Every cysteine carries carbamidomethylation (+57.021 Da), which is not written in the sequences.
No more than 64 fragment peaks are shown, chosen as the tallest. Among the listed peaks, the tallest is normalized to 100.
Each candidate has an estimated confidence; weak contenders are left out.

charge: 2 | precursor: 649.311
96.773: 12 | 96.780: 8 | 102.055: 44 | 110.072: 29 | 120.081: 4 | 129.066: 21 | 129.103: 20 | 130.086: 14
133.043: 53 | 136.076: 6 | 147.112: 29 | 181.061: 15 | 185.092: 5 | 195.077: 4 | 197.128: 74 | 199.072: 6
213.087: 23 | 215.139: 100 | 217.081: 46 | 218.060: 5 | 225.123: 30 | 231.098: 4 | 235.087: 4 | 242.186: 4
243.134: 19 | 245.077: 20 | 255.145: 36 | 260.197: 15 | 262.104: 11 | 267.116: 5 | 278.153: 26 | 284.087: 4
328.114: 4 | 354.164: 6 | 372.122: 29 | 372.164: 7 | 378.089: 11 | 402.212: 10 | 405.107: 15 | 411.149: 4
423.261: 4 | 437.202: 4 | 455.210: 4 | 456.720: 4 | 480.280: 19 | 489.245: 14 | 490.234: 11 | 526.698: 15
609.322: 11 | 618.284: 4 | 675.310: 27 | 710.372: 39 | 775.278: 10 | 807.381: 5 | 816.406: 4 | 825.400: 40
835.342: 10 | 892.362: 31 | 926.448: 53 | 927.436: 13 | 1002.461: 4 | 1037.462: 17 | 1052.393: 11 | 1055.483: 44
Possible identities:
1. EIETDTEGYLK, probability 0.99
Chemical formula: C56H88N12O23
Calculated mass: 1296.6085 Da
Bonds covered: 9 of 10
From protein: Sulfurtransferase TusE (tusE, Q8XD82)
Taxon: Escherichia coli
Order not shown by the fragments: E1-I2
Fragment assignments:
- 147.11: y1
- 260.20: y2
- 423.26: y3
- 480.28: y4
- 609.32: y5
- 710.37: y6
- 825.40: y7
- 926.45: y8
- 1055.48: y9
- 243.13: b2
- 129.10: y1-H2O
- 130.09: y1-NH3
- 242.19: y2-H2O
- 807.38: y7-H2O
- 225.12: b2-H2O
- 354.16: b3-H2O
- 455.21: b4-H2O
- 102.06: a1
- 215.14: a2
- 199.07: int TD-H2O
- 213.09: int ET-H2O
- 217.08: int TD
- 231.10: int ET
- 136.08: Imm-Y
Probable second peptide in the scan: DECGCGESFHV, 2+, precursor 648.73. Ions: b2 245.08, y2 255.15, y3 402.21, b3 405.11, y4 489.25, y5 618.28, y6 675.31, y7 835.34, y8 892.36, y9 1052.39

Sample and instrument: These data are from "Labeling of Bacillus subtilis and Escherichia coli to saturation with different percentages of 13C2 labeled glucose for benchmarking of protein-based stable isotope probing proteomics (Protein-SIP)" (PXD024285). Organisms in this study: Escherichia coli and Bacillus subtilis subsp. subtilis 6051-HGW. Sample conditions: strain: K12; material: cells; medium: M9 minimal medium with glucose; treatment: glucose-2-13C labeling; dose: 0% 13C2 glucose (natural abundance). The sample was digested using trypsin. Instrument = Q Exactive Plus; fragmentation = HCD.